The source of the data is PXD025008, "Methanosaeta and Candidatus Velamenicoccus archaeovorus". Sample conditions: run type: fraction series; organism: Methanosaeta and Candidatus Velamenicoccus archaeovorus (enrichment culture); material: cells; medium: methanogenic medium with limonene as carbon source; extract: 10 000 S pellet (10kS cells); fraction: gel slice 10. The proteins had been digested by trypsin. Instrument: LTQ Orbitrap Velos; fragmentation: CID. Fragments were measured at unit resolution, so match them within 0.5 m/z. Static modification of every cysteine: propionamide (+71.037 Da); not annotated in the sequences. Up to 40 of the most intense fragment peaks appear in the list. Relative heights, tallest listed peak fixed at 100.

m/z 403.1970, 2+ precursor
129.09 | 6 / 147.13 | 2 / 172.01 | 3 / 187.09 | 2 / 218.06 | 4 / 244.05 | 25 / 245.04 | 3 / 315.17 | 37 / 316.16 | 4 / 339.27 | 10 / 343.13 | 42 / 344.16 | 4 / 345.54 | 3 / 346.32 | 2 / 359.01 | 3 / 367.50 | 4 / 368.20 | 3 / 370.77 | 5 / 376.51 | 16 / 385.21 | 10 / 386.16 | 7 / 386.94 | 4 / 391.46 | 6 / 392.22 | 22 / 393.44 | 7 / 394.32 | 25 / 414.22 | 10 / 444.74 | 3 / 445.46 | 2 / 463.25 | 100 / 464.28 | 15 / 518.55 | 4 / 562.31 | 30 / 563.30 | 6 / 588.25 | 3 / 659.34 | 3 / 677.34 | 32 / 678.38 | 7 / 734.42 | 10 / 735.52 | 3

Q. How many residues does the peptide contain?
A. A total of 8 residues.

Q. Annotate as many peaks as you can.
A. {"147.13": "y1 +K", "218.06": "y2 +A", "392.22": "y3 +C", "463.25": "y4 +A", "562.31": "y5 +V", "677.34": "y6 +D", "339.27": "y6^2", "734.42": "y7 +G", "244.05": "b3 +AGD", "343.13": "b4 +V", "414.22": "b5 +A", "588.25": "b6 +C", "315.17": "a4", "394.32": "parent-H2O^2", "464.28": "y4 M+1", "563.30": "y5 M+1", "678.38": "y6 M+1", "735.52": "y7 M+1"}

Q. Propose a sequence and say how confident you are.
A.
#1 AGDVACAK (99%)

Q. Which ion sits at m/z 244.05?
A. m/z 244.05 = b3; the first 3 residues (AGD), charge 1+.

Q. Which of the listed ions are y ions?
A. y1, y2, y3, y4, y5, y6 and y7.

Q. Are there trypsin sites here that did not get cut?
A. Zero missed sites.